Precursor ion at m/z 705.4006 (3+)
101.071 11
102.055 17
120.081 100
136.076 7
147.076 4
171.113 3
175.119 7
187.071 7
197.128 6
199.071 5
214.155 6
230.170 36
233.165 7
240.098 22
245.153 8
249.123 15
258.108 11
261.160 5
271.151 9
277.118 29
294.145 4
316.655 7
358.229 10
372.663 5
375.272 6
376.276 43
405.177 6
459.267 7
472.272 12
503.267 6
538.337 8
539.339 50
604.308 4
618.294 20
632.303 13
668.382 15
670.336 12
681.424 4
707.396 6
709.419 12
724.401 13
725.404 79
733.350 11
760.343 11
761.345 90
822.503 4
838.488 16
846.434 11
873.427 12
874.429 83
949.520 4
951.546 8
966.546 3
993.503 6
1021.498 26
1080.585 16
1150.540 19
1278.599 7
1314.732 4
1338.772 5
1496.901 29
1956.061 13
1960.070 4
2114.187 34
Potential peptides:
1. (+229.16)-ASDDPIEK(+229.16)VIEGINR, 70%
Precursor neutral mass: 2113.180 Da
Peak annotations: immonium E (102.055), y1 (175.119), whole tag (230.170), y2-18 (271.151), y4 (459.267), b3 (503.267), b4 (618.294), b8 (1314.732), y11 (1496.901), prec (2114.187)

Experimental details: Organism: Homo sapiens. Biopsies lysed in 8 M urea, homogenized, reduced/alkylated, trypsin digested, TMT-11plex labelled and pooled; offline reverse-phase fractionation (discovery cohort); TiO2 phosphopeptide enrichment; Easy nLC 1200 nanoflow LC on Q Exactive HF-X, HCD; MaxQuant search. Conditions of this sample: material: esophageal biopsy; multiplexed: Barrett's esophagus, paired adjacent normal and non-Barrett's control biopsies. Digested with trypsin. Instrument: Q Exactive HF-X. Multiply charged fragments may be listed at their singly charged m/z, since the data were charge-deconvoluted.